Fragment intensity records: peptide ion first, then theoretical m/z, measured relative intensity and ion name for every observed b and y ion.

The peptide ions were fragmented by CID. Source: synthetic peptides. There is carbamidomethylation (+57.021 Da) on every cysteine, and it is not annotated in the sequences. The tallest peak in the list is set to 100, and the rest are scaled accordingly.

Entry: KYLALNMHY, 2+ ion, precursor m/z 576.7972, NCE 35
#1 (182.081, 6) <y(1)>
#2 (238.647, 1) <b(4)++>
#3 (282.615, 1) <y(4)++>
#4 (292.166, 4) <b(2)>
#5 (295.189, 8) <b(5)++>
#6 (319.140, 7) <y(2)>
#7 (339.157, 1) <y(5)++>
#8 (352.211, 1) <b(6)++>
#9 (405.250, 4) <b(3)>
#10 (431.218, 1) <y(7)++>
#11 (450.181, 3) <y(3)>
#12 (476.287, 5) <b(4)>
#13 (486.260, 100) <b(8)++>
#14 (512.750, 1) <y(8)++>
#15 (564.224, 9) <y(4)>
#16 (589.371, 8) <b(5)>
#17 (677.308, 10) <y(5)>
#18 (703.414, 4) <b(6)>
#19 (748.345, 17) <y(6)>
#20 (834.454, 13) <b(7)>
#21 (861.429, 28) <y(7)>
#22 (971.513, 4) <b(8)>
#23 (1024.492, 33) <y(8)>

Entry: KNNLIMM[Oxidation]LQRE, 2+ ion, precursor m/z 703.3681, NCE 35
#1 (243.145, 9) <b(2)>
#2 (292.182, 1) <b(5)++>
#3 (304.162, 15) <y(2)>
#4 (357.188, 3) <b(3)>
#5 (412.194, 1) <y(6)++>
#6 (432.220, 15) <y(3)>
#7 (470.272, 9) <b(4)>
#8 (525.278, 2) <y(8)++>
#9 (545.304, 19) <y(4)>
#10 (551.791, 2) <b(9)++>
#11 (582.299, 3) <y(9)++>
#12 (583.356, 25) <b(5)>
#13 (629.842, 94) <b(10)++>
#14 (639.321, 19) <y(10)++>
#15 (692.340, 23) <y(5)>
#16 (714.397, 8) <b(6)>
#17 (823.380, 100) <y(6)>
#18 (861.432, 6) <b(7)>
#19 (936.464, 84) <y(7)>
#20 (974.516, 10) <b(8)>
#21 (1049.548, 18) <y(8)>
#22 (1102.575, 14) <b(9)>
#23 (1163.591, 27) <y(9)>
#24 (1258.676, 2) <b(10)>
#25 (1277.634, 54) <y(10)>

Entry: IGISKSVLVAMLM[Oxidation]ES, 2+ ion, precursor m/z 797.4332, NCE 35
#1 (235.092, 1) <y(2)>
#2 (284.197, 1) <b(3)>
#3 (343.216, 1) <b(7)++>
#4 (371.229, 1) <b(4)>
#5 (382.128, 10) <y(3)>
#6 (449.292, 1) <b(9)++>
#7 (495.212, 15) <y(4)>
#8 (499.324, 2) <b(5)>
#9 (550.331, 2) <b(11)++>
#10 (586.356, 3) <b(6)>
#11 (606.873, 2) <b(12)++>
#12 (612.322, 2) <y(11)++>
#13 (626.252, 22) <y(5)>
#14 (655.838, 1) <y(12)++>
#15 (680.391, 5) <b(13)++>
#16 (685.424, 15) <b(7)>
#17 (697.290, 64) <y(6)>
#18 (712.380, 3) <y(13)++>
#19 (740.891, 2) <y(14)++>
#20 (744.912, 21) <b(14)++>
#21 (897.577, 100) <b(9)>
#22 (909.442, 13) <y(8)>
#23 (968.614, 36) <b(10)>
#24 (1008.510, 1) <y(9)>
#25 (1095.542, 2) <y(10)>
#26 (1099.654, 20) <b(11)>
#27 (1212.738, 16) <b(12)>
#28 (1223.637, 1) <y(11)>
#29 (1310.669, 2) <y(12)>
#30 (1359.774, 3) <b(13)>
#31 (1480.775, 1) <y(14)>

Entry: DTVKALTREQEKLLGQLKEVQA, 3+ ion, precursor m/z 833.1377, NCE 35
#1 (258.145, 1) <b(5)++>
#2 (316.150, 2) <b(3)>
#3 (317.182, 2) <y(3)>
#4 (344.205, 1) <y(6)++>
#5 (365.211, 1) <b(7)++>
#6 (408.235, 1) <y(7)++>
#7 (443.261, 1) <b(8)++>
#8 (444.245, 3) <b(4)>
#9 (446.225, 2) <y(4)>
#10 (493.287, 1) <y(9)++>
#11 (507.783, 2) <b(9)++>
#12 (515.282, 5) <b(5)>
#13 (571.812, 2) <b(10)++>
#14 (574.320, 9) <y(5)>
#15 (613.877, 5) <y(11)++>
#16 (628.366, 5) <b(6)>
#17 (636.333, 10) <b(11)++>
#18 (678.398, 4) <y(12)++>
#19 (687.404, 9) <y(6)>
#20 (700.381, 26) <b(12)++>
#21 (729.414, 3) <b(7)>
#22 (742.428, 8) <y(13)++>
#23 (756.923, 44) <b(13)++>
#24 (806.949, 10) <y(14)++>
#25 (813.465, 75) <b(14)++>
#26 (815.462, 32) <y(7)>
#27 (841.975, 6) <b(15)++>
#28 (872.484, 26) <y(8)>
#29 (885.515, 13) <b(8)>
#30 (906.005, 22) <b(16)++>
#31 (935.523, 13) <y(16)++>
#32 (962.547, 34) <b(17)++>
#33 (985.568, 22) <y(9)>
#34 (1014.558, 5) <b(9)>
#35 (1026.594, 33) <b(18)++>
#36 (1027.584, 44) <y(18)++>
#37 (1091.115, 44) <b(19)++>
#38 (1091.631, 44) <y(19)++>
#39 (1098.652, 12) <y(10)>
#40 (1140.650, 100) <b(20)++>
#41 (1141.166, 100) <y(20)++>
#42 (1142.616, 8) <b(10)>
#43 (1191.689, 1) <y(21)++>
#44 (1204.679, 3) <b(21)++>
#45 (1226.747, 2) <y(11)>
#46 (1271.659, 7) <b(11)>
#47 (1355.789, 1) <y(12)>
#48 (1399.754, 2) <b(12)>
#49 (1483.848, 1) <y(13)>
#50 (1512.838, 1) <b(13)>
#51 (1612.891, 1) <y(14)>
#52 (1625.922, 1) <b(14)>
#53 (1811.002, 1) <b(16)>
#54 (1870.039, 1) <y(16)>

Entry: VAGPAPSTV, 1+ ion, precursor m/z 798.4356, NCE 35
#1 (228.134, 1) <b(3)>
#2 (306.166, 1) <y(3)>
#3 (325.187, 1) <b(4)>
#4 (396.224, 10) <b(5)>
#5 (403.219, 65) <y(4)>
#6 (474.256, 3) <y(5)>
#7 (493.277, 5) <b(6)>
#8 (571.309, 19) <y(6)>
#9 (580.309, 9) <b(7)>
#10 (628.330, 100) <y(7)>
#11 (681.357, 14) <b(8)>
#12 (699.367, 7) <y(8)>

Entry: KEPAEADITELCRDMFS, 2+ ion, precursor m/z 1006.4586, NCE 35
#1 (355.198, 1) <b(3)>
#2 (384.159, 1) <y(3)>
#3 (426.235, 2) <b(4)>
#4 (478.240, 1) <b(9)++>
#5 (499.186, 1) <y(4)>
#6 (529.226, 1) <y(8)++>
#7 (555.277, 8) <b(5)>
#8 (599.304, 1) <b(11)++>
#9 (626.314, 6) <b(6)>
#10 (636.292, 1) <y(10)++>
#11 (655.287, 15) <y(5)>
#12 (679.319, 1) <b(12)++>
#13 (729.324, 1) <y(12)++>
#14 (741.341, 26) <b(7)>
#15 (757.369, 6) <b(13)++>
#16 (793.845, 2) <y(13)++>
#17 (814.883, 65) <b(14)++>
#18 (815.317, 65) <y(6)>
#19 (829.363, 1) <y(14)++>
#20 (854.425, 12) <b(8)>
#21 (877.890, 86) <y(15)++>
#22 (880.403, 32) <b(15)++>
#23 (928.402, 33) <y(7)>
#24 (942.411, 11) <y(16)++>
#25 (953.937, 100) <b(16)++>
#26 (955.473, 30) <b(9)>
#27 (1057.444, 19) <y(8)>
#28 (1084.516, 8) <b(10)>
#29 (1158.492, 48) <y(9)>
#30 (1197.600, 7) <b(11)>
#31 (1271.576, 45) <y(10)>
#32 (1357.630, 4) <b(12)>
#33 (1386.603, 22) <y(11)>
#34 (1457.640, 28) <y(12)>
#35 (1513.732, 1) <b(13)>
#36 (1586.682, 8) <y(13)>
#37 (1628.758, 1) <b(14)>
#38 (1657.720, 3) <y(14)>
#39 (1754.772, 32) <y(15)>
#40 (1759.799, 1) <b(15)>
#41 (1883.815, 2) <y(16)>

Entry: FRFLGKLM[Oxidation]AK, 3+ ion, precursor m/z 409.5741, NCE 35
#1 (147.113, 2) <y(1)>
#2 (152.592, 1) <b(2)++>
#3 (183.096, 1) <y(3)++>
#4 (218.150, 1) <y(2)>
#5 (226.126, 1) <b(3)++>
#6 (239.638, 2) <y(4)++>
#7 (282.668, 1) <b(4)++>
#8 (303.686, 4) <y(5)++>
#9 (304.177, 4) <b(2)>
#10 (311.179, 1) <b(5)++>
#11 (332.197, 4) <y(6)++>
#12 (365.185, 6) <y(3)>
#13 (375.227, 2) <b(6)++>
#14 (388.739, 100) <y(7)++>
#15 (431.769, 3) <b(7)++>
#16 (451.245, 3) <b(3)>
#17 (462.273, 2) <y(8)++>
#18 (478.269, 14) <y(4)>
#19 (505.286, 2) <b(8)++>
#20 (540.323, 1) <y(9)++>
#21 (540.805, 7) <b(9)++>
#22 (564.329, 7) <b(4)>
#23 (606.364, 1) <y(5)>
#24 (621.351, 11) <b(5)>
#25 (663.386, 3) <y(6)>
#26 (749.446, 2) <b(6)>
#27 (776.470, 1) <y(7)>
#28 (862.530, 1) <b(7)>

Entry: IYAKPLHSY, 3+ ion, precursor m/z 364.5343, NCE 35
#1 (182.081, 2) <y(1)>
#2 (238.647, 1) <b(4)++>
#3 (260.132, 1) <y(4)++>
#4 (269.113, 6) <y(2)>
#5 (277.155, 15) <b(2)>
#6 (287.173, 1) <b(5)++>
#7 (308.658, 4) <y(5)++>
#8 (343.715, 1) <b(6)++>
#9 (348.192, 1) <b(3)>
#10 (372.706, 3) <y(6)++>
#11 (406.172, 1) <y(3)>
#12 (408.224, 100) <y(7)++>
#13 (412.245, 3) <b(7)++>
#14 (455.761, 4) <b(8)++>
#15 (476.287, 1) <b(4)>
#16 (489.756, 60) <y(8)++>
#17 (519.256, 1) <y(4)>
#18 (573.340, 1) <b(5)>
#19 (616.309, 21) <y(5)>
#20 (686.424, 1) <b(6)>
#21 (744.404, 1) <y(6)>
#22 (815.441, 1) <y(7)>
#23 (823.482, 1) <b(7)>

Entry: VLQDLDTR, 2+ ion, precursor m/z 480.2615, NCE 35
#1 (175.119, 2) <y(1)>
#2 (213.160, 28) <b(2)>
#3 (252.642, 1) <y(4)++>
#4 (276.167, 31) <y(2)>
#5 (310.156, 1) <y(5)++>
#6 (341.218, 15) <b(3)>
#7 (374.185, 45) <y(6)++>
#8 (391.194, 15) <y(3)>
#9 (430.727, 15) <y(7)++>
#10 (456.245, 6) <b(4)>
#11 (504.278, 9) <y(4)>
#12 (569.329, 7) <b(5)>
#13 (619.305, 46) <y(5)>
#14 (684.356, 16) <b(6)>
#15 (747.363, 100) <y(6)>
#16 (785.404, 1) <b(7)>
#17 (860.447, 4) <y(7)>

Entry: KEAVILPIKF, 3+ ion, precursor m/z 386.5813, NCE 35
#1 (129.576, 1) <b(2)++>
#2 (166.086, 1) <y(1)>
#3 (214.629, 1) <b(4)++>
#4 (252.663, 46) <y(4)++>
#5 (258.145, 1) <b(2)>
#6 (271.171, 2) <b(5)++>
#7 (294.181, 1) <y(2)>
#8 (309.205, 12) <y(5)++>
#9 (327.713, 53) <b(6)++>
#10 (365.747, 1) <y(6)++>
#11 (376.239, 2) <b(7)++>
#12 (407.265, 2) <y(3)>
#13 (428.250, 5) <b(4)>
#14 (496.829, 1) <b(9)++>
#15 (504.318, 100) <y(4)>
#16 (515.321, 1) <y(9)++>
#17 (541.334, 57) <b(5)>
#18 (617.402, 4) <y(5)>
#19 (654.419, 21) <b(6)>
#20 (730.486, 1) <y(6)>
#21 (751.471, 1) <b(7)>
#22 (864.555, 1) <b(8)>

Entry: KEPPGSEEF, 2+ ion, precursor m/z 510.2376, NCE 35
#1 (166.086, 22) <y(1)>
#2 (226.629, 1) <b(4)++>
#3 (258.145, 18) <b(2)>
#4 (295.129, 7) <y(2)>
#5 (355.198, 13) <b(3)>
#6 (363.177, 3) <b(7)++>
#7 (424.171, 4) <y(3)>
#8 (427.698, 29) <b(8)++>
#9 (452.250, 6) <b(4)>
#10 (511.203, 1) <y(4)>
#11 (568.225, 3) <y(5)>
#12 (596.304, 6) <b(6)>
#13 (665.278, 18) <y(6)>
#14 (725.346, 23) <b(7)>
#15 (762.330, 100) <y(7)>
#16 (854.389, 58) <b(8)>
#17 (891.373, 2) <y(8)>

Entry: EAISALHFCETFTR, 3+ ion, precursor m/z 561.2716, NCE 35
#1 (175.119, 1) <y(1)>
#2 (201.087, 3) <b(2)>
#3 (212.121, 1) <y(3)++>
#4 (262.645, 2) <y(4)++>
#5 (276.167, 2) <y(2)>
#6 (314.171, 1) <b(3)>
#7 (327.166, 1) <y(5)++>
#8 (401.203, 1) <b(4)>
#9 (407.182, 1) <y(6)++>
#10 (423.235, 7) <y(3)>
#11 (435.229, 4) <b(8)++>
#12 (472.240, 1) <b(5)>
#13 (480.716, 4) <y(7)++>
#14 (515.245, 1) <b(9)++>
#15 (524.283, 7) <y(4)>
#16 (549.245, 100) <y(8)++>
#17 (585.324, 1) <b(6)>
#18 (605.787, 44) <y(9)++>
#19 (630.290, 1) <b(11)++>
#20 (641.306, 24) <y(10)++>
#21 (653.325, 7) <y(5)>
#22 (684.822, 100) <y(11)++>
#23 (703.824, 1) <b(12)++>
#24 (722.383, 4) <b(7)>
#25 (741.364, 13) <y(12)++>
#26 (754.348, 1) <b(13)++>
#27 (813.356, 2) <y(6)>
#28 (869.452, 1) <b(8)>
#29 (960.424, 1) <y(7)>
#30 (1029.482, 1) <b(9)>
#31 (1097.483, 1) <y(8)>
#32 (1158.525, 1) <b(10)>